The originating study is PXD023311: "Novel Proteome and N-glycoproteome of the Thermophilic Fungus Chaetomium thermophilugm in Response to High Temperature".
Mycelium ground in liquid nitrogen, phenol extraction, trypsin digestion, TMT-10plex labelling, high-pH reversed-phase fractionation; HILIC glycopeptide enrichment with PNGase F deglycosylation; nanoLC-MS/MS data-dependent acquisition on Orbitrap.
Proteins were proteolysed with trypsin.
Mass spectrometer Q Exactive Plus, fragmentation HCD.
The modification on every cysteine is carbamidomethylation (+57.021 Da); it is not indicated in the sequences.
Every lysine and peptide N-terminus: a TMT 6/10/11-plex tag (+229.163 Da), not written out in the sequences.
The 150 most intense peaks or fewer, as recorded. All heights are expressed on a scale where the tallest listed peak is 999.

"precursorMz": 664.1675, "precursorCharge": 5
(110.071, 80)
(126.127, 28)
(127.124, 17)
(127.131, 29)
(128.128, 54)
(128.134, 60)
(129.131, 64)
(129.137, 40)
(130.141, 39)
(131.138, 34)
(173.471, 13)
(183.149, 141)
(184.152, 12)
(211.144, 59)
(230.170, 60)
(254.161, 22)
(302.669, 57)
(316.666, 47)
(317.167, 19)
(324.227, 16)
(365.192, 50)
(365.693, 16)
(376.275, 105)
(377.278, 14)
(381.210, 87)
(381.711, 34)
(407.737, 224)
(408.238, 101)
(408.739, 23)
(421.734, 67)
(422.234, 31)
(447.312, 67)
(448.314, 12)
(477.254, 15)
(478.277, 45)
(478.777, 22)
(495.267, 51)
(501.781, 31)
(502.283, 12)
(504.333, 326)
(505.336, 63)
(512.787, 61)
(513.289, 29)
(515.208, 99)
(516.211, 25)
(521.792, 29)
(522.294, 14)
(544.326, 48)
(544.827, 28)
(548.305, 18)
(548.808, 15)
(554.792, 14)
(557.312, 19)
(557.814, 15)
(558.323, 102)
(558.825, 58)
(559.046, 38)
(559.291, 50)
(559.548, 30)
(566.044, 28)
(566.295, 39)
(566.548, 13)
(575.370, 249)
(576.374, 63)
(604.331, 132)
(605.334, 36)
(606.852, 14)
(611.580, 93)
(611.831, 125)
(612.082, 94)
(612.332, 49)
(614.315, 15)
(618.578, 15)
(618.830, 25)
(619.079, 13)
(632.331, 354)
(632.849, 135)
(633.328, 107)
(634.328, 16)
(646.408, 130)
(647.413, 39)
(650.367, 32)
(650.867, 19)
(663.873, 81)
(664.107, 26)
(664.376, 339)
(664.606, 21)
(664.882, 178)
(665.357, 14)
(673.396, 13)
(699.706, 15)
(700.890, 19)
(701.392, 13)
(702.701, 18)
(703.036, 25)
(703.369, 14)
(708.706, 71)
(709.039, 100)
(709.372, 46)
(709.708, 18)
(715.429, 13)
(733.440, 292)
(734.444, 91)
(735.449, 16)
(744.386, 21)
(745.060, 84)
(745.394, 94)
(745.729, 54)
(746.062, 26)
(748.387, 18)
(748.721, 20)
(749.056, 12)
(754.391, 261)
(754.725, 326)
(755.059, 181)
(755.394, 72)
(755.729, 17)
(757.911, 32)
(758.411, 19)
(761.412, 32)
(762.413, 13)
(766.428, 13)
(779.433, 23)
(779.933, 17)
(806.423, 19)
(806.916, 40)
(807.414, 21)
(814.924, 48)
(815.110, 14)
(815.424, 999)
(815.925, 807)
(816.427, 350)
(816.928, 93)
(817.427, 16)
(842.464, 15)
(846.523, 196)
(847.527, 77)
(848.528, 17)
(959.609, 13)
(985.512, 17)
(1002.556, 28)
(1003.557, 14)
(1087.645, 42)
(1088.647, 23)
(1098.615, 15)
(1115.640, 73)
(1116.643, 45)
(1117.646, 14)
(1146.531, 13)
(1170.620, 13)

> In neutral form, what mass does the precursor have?
Result 3315.801 Da; calc: (m/z − 1.00728) × 5.

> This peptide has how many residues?
Its length is 28 residues.

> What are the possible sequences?
YRPDLAGLPSTNDPRPGSHPILSAAGAK
Posterior probability: 99%
Not ruled out: nothing close

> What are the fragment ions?
815.42  b13²⁺
815.93  b13²⁺ isotope
816.43  b13²⁺ 2nd isotope
754.73  b19³⁺ isotope
504.33  y3
733.44  y6
754.39  b19³⁺
575.37  y4
846.52  y7
755.06  b19³⁺ 2nd isotope
183.15  int. LP-CO
646.41  y5
376.28  y1
558.32  b8²⁺
408.24  int. PRPG
709.04  b18³⁺ isotope
515.21  int. PSTND
816.93  b13²⁺ 3rd isotope
734.44  y6 isotope
381.21  b4²⁺
110.07  H immonium
847.53  y7 isotope
1115.64  b8
755.39  b19³⁺ 3rd isotope
708.71  b18³⁺
447.31  y2
129.13  reporter ion
576.37  y4 isotope
505.34  y3 isotope
128.13  reporter ion
230.17  intact tag
211.14  int. LP
558.83  b8²⁺ isotope
128.13  reporter ion
495.27  int. PRPGS
709.37  b18³⁺ 2nd isotope
1116.64  b8 isotope
1087.65  a8
129.14  reporter ion
806.92  b13-NH3²⁺
130.14  reporter ion
647.41  y5 isotope
131.14  reporter ion
381.71  b4²⁺ isotope
650.37  b10²⁺
757.91  b12²⁺
761.41  b4
501.78  b7²⁺
127.13  reporter ion
126.13  reporter ion
1002.56  b7
516.21  int. PSTND isotope
1088.65  a8 isotope
254.16  int. RP
807.41  b13-NH3²⁺ isotope
744.39  b4-NH3
700.89  b11²⁺
758.41  b12²⁺ isotope
650.87  b10²⁺ isotope
806.42  b13-H2O²⁺
709.71  b18³⁺ 3rd isotope
127.12  reporter ion
848.53  y7 2nd isotope
735.45  y6 2nd isotope
324.23  int. PIL
1098.62  b8-NH3
606.85  b9²⁺
815.11  y23³⁺
1117.65  b8 2nd isotope
1003.56  b7 isotope
377.28  y1 isotope
715.43  y6-H2O
701.39  b11²⁺ isotope
762.41  b4 isotope
959.61  y8
184.15  int. LP-CO isotope
502.28  b7²⁺ isotope
448.31  y2 isotope